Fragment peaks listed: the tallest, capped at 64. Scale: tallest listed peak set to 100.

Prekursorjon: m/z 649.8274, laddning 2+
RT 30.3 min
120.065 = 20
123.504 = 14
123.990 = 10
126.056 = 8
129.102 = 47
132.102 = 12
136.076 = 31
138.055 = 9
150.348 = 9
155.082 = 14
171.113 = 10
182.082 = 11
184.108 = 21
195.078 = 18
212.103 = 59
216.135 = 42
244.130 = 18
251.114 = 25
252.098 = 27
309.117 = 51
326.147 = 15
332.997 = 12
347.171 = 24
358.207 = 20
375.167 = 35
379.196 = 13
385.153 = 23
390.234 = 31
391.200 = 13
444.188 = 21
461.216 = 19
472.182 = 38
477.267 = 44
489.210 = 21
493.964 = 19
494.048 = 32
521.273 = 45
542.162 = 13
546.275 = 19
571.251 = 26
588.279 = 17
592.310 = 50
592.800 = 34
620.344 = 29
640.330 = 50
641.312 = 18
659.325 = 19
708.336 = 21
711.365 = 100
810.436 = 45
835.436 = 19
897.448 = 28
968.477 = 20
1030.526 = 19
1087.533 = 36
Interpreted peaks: y1 +T at 120.065; y4 +KAA at 390.234; y5 +S at 477.267; y6 +Y at 640.330; y7 +A at 711.365; y8 +V at 810.436; y10 +GY at 1030.526; y11 +G at 1087.533; y12^2+ +P at 592.800; b2 +NP at 212.103; b4 +GG at 326.147; b5 +Y at 489.210; b6 +V at 588.279; b7 +A at 659.325; y3-H2O at 244.130; b2-NH3 at 195.078; b3-H2O at 251.114; b3-NH3 at 252.098; b4-NH3 at 309.117; b5-NH3 at 472.182; b6-NH3 at 571.251; a2 at 184.108; a5 at 461.216; precursor-NH3^2+ at 641.312; internal-PG at 155.082; internal-VA at 171.113; internal-SK at 216.135; internal-SKAA at 358.207; internal-PGGY at 375.167; internal-YSK at 379.196; internal-GYVA at 391.200; immonium Y at 136.076
Call: NPGGYVAYSKAAT (99%)
Modified residues: none; Elemental formula: C58H87N15O19; Calculated mass: 1297.6303 Da; Mass error: +7.7 ppm; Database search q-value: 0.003; Protein match: Transferrin receptor protein 1 (TFRC, P02786); Organism: Homo sapiens; Neutral mass: 1297.640 Da

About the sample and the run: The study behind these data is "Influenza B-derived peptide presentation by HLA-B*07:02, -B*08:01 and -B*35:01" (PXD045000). Sample source (organism): Homo sapiens. Sample conditions: strain: C1R.B*35:01; material: B-lymphoblastoid cells; genotype: transfected with HLA-B*35:01; treatment: uninfected; extract: HLA class I peptides immunopurified with W6/32 antibody; fraction: pool 9. No protease was added before measurement. Mass spectrometer: Q Exactive.